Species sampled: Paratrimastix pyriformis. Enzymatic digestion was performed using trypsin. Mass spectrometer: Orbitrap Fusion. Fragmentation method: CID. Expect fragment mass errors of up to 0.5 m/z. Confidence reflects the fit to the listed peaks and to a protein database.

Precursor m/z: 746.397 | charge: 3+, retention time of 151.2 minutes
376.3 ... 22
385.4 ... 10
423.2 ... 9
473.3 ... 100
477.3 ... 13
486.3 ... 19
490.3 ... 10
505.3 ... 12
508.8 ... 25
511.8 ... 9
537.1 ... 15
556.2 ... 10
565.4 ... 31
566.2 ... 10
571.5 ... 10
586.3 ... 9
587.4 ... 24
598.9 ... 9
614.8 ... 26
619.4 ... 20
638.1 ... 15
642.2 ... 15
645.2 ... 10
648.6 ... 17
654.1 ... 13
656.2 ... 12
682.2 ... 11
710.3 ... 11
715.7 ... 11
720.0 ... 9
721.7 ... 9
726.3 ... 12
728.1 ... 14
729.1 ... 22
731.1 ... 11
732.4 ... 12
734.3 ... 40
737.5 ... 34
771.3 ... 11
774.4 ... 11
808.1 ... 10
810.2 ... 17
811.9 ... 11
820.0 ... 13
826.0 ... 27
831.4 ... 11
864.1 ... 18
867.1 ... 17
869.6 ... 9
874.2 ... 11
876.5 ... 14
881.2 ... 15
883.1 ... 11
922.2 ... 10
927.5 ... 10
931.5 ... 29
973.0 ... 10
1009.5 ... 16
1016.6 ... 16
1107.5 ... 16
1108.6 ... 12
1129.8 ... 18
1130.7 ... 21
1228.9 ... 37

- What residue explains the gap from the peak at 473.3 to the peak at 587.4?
  The peaks are 114.1 apart, matching asparagine (N) with residue mass 114.0.

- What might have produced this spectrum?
  (tmt)-LLADEMNLVC(cam)DFNPK(tmt), 99%

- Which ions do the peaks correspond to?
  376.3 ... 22 [y1]
385.4 ... 10 [unknown]
423.2 ... 9 [unknown]
473.3 ... 100 [y2]
477.3 ... 13 [unknown]
486.3 ... 19 [unknown]
490.3 ... 10 [unknown]
505.3 ... 12 [unknown]
508.8 ... 25 [b7^2]
511.8 ... 9 [unknown]
537.1 ... 15 [unknown]
556.2 ... 10 [unknown]
565.4 ... 31 [b8^2]
566.2 ... 10 [unknown]
571.5 ... 10 [unknown]
586.3 ... 9 [unknown]
587.4 ... 24 [y3]
598.9 ... 9 [unknown]
614.8 ... 26 [b9^2]
619.4 ... 20 [unknown]
638.1 ... 15 [unknown]
642.2 ... 15 [unknown]
645.2 ... 10 [unknown]
648.6 ... 17 [unknown]
654.1 ... 13 [unknown]
656.2 ... 12 [unknown]
682.2 ... 11 [unknown]
710.3 ... 11 [unknown]
715.7 ... 11 [unknown]
720.0 ... 9 [unknown]
721.7 ... 9 [unknown]
726.3 ... 12 [unknown]
728.1 ... 14 [unknown]
729.1 ... 22 [unknown]
731.1 ... 11 [unknown]
732.4 ... 12 [unknown]
734.3 ... 40 [y4 or y10^2]
737.5 ... 34 [unknown]
771.3 ... 11 [b5]
774.4 ... 11 [unknown]
808.1 ... 10 [unknown]
810.2 ... 17 [unknown]
811.9 ... 11 [unknown]
820.0 ... 13 [unknown]
826.0 ... 27 [b12^2]
831.4 ... 11 [unknown]
864.1 ... 18 [unknown]
867.1 ... 17 [unknown]
869.6 ... 9 [unknown]
874.2 ... 11 [unknown]
876.5 ... 14 [unknown]
881.2 ... 15 [unknown]
883.1 ... 11 [unknown]
922.2 ... 10 [unknown]
927.5 ... 10 [unknown]
931.5 ... 29 [b14^2]
973.0 ... 10 [unknown]
1009.5 ... 16 [y6]
1016.6 ... 16 [b7]
1107.5 ... 16 [unknown]
1108.6 ... 12 [unknown]
1129.8 ... 18 [b8]
1130.7 ... 21 [unknown]
1228.9 ... 37 [b9]

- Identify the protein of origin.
  Glutamine synthetase (PAPYR_6825, A0ABQ8UJ02), residues 218 to 232.

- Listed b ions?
  b5, b7, b8, b9, b12 and b14.

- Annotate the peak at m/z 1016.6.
  The ion at m/z 1016.6 is b7, corresponding to the first 7 residues (LLADEMN), charge 1+.